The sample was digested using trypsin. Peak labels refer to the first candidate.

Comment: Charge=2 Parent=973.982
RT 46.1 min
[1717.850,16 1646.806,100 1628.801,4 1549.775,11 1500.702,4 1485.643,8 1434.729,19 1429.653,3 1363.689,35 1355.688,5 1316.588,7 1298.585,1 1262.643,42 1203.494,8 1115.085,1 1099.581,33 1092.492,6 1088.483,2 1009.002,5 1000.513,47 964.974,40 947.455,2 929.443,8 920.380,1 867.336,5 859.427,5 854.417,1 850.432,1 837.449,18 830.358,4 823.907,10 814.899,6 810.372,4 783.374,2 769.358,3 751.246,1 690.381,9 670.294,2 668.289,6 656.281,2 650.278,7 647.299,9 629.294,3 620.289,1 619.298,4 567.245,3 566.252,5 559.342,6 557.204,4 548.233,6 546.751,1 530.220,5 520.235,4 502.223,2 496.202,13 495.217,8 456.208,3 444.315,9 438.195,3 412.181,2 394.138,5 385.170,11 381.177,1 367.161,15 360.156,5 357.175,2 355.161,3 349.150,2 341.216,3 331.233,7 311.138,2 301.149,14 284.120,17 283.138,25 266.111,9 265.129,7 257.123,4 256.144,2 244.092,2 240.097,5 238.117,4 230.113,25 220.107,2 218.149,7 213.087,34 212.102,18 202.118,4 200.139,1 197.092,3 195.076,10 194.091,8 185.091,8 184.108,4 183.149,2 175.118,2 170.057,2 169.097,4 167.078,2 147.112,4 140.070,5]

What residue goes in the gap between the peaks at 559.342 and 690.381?
The interval measures 131.039 and matches methionine (M), residue mass 131.040.

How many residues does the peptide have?
17 residues long.

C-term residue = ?
K (lysine).

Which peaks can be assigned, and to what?
147.112 y1, 218.149 y2, 331.233 y3, 444.315 y4, 559.342 y5, 690.381 y6, 837.449 y7, 1000.513 y8, 1099.581 y9, 1262.643 y10, 1363.689 y11, 1434.729 y12, 1646.806 y14, 823.907 y14++, 1717.850 y15, 859.427 y15++, 230.113 b2, 301.149 b3, 200.139 y2-H2O, 1628.801 y14-H2O, 814.899 y14-H2O++, 212.102 b2-H2O, 213.087 b2-NH3, 283.138 b3-H2O, 284.120 b3-NH3, 381.177 b4-NH3, 495.217 b5-H2O, 496.202 b5-NH3, 566.252 b6-H2O, 668.289 b7-NH3, 830.358 b8-H2O, 1092.492 b10-H2O, 202.118 a2, 964.974 precursor-H2O++, 169.097 internal-AP, 311.138 internal-YF, 355.161 internal-APDA, 360.156 internal-MDL, 385.170 internal-TAPD, 548.233 internal-PDATY, 557.204 internal-YFMD, 647.299 internal-PDATYV

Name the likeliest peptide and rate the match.
* QTAPDATYVYFMDLLAK (prob. 99%)

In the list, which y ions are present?
y1, y2, y3, y4, y5, y6, y7, y8, y9, y10, y11, y12, y14 and y15.